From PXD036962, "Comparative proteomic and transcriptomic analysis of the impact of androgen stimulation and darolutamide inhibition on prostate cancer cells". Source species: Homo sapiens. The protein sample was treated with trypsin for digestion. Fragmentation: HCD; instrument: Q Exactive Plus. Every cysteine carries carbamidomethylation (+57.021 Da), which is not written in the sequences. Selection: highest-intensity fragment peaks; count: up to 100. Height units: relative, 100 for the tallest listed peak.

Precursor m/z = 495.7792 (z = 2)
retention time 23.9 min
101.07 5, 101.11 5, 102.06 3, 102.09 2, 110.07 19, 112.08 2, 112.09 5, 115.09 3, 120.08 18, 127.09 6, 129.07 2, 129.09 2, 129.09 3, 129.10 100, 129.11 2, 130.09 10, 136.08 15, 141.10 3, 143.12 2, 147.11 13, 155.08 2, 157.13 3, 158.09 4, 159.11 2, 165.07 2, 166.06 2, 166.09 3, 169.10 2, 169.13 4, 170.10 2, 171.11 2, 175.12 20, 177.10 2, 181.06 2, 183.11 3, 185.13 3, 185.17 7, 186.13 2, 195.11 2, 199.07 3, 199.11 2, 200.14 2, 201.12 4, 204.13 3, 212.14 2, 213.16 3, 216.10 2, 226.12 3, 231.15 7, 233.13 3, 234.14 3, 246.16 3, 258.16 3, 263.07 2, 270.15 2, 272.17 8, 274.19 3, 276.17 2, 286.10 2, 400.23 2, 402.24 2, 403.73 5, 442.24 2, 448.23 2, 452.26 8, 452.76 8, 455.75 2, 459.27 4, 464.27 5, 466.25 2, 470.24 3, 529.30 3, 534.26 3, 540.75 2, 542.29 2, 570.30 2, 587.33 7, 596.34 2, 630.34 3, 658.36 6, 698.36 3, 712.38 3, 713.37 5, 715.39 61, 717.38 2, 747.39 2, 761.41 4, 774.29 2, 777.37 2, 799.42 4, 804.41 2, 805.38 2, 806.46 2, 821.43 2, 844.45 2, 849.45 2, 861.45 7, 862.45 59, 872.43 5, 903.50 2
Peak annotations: [(715.39, "y7"), (862.45, "y8"), (175.12, "y1"), (120.08, "imm(F)"), (587.33, "y5"), (658.36, "y6"), (101.11, "a1"), (112.09, "imm(R-NH3)"), (101.07, "imm(Q)"), (799.42, "b8-NH3"), (158.09, "y1-NH3"), (459.27, "y4"), (246.16, "y2"), (698.36, "y7-NH3"), (258.16, "b2-H2O"), (442.24, "y4-NH3"), (129.11, "imm(R)"), (570.30, "y5-NH3"), (276.17, "b2")]
Candidates, best first:
  KFGAQNVAR [almost certain]
PTMs: none
Chemical formula: C43H71N15O12
Precursor mass error: +3.2 ppm
Share of listed intensity explained: 36%
Protein match: Telomeric repeat-binding factor 2-interacting protein 1 (TERF2IP, Q9NYB0)
Position in protein: 384-392
Measured neutral mass: 989.544 Da